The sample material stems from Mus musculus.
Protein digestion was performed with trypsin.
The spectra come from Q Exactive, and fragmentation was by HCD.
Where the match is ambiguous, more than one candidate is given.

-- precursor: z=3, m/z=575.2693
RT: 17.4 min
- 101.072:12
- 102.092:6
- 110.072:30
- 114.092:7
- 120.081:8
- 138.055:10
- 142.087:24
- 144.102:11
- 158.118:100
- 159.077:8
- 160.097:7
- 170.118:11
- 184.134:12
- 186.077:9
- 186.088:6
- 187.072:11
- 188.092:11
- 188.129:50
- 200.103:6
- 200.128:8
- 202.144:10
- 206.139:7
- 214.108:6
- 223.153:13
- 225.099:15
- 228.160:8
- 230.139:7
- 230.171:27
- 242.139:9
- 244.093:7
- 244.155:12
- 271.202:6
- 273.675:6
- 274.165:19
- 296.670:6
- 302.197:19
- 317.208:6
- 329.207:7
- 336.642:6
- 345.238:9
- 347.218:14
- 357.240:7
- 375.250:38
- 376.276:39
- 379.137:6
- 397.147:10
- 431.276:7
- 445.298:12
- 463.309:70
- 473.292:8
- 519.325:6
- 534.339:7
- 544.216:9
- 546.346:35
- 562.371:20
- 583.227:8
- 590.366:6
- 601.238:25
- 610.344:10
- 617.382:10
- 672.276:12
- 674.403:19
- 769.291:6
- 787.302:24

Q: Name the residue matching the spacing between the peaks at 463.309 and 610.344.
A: For a gap of 147.035, the match is methionine (M) with oxidation, with residue mass 147.035.

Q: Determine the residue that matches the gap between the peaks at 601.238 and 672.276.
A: Measured gap 71.038 versus residue mass 71.037: a match to alanine (A).

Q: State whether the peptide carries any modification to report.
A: Yes, the peptide carries oxidation on M13 and a TMT 6/10/11-plex tag on K15.

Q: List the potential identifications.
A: HSGDFGADAQGAM[Oxidation]SK[TMT6plex] (prob. 0.99)

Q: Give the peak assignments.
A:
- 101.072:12 imm Q
- 102.092:6 ?
- 110.072:30 imm H
- 114.092:7 ?
- 120.081:8 imm F
- 138.055:10 ?
- 142.087:24 ?
- 144.102:11 ?
- 158.118:100 ?
- 159.077:8 ?
- 160.097:7 ?
- 170.118:11 ?
- 184.134:12 ?
- 186.077:9 ?
- 186.088:6 ?
- 187.072:11 ?
- 188.092:11 ?
- 188.129:50 ?
- 200.103:6 ?
- 200.128:8 ?
- 202.144:10 ?
- 206.139:7 ?
- 214.108:6 ?
- 223.153:13 y2-H2O++
- 225.099:15 b2
- 228.160:8 ?
- 230.139:7 ?
- 230.171:27 whole tag
- 242.139:9 ?
- 244.093:7 internal GAD
- 244.155:12 ?
- 271.202:6 ?
- 273.675:6 ?
- 274.165:19 ?
- 296.670:6 y3-H2O++
- 302.197:19 ?
- 317.208:6 ?
- 329.207:7 ?
- 336.642:6 b7++
- 345.238:9 ?
- 347.218:14 ?
- 357.240:7 ?
- 375.250:38 ?
- 376.276:39 y1
- 379.137:6 b4-H2O
- 397.147:10 b4
- 431.276:7 ?
- 445.298:12 y2-H2O
- 463.309:70 y2
- 473.292:8 ?
- 519.325:6 ?
- 534.339:7 ?
- 544.216:9 b5
- 546.346:35 y3-CH4SO
- 562.371:20 ?
- 583.227:8 b6-H2O
- 590.366:6 ?
- 601.238:25 b6
- 610.344:10 y3
- 617.382:10 y4-CH4SO
- 672.276:12 b7
- 674.403:19 y5-CH4SO
- 769.291:6 b8-H2O
- 787.302:24 b8

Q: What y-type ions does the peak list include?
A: y1, y2 and y3.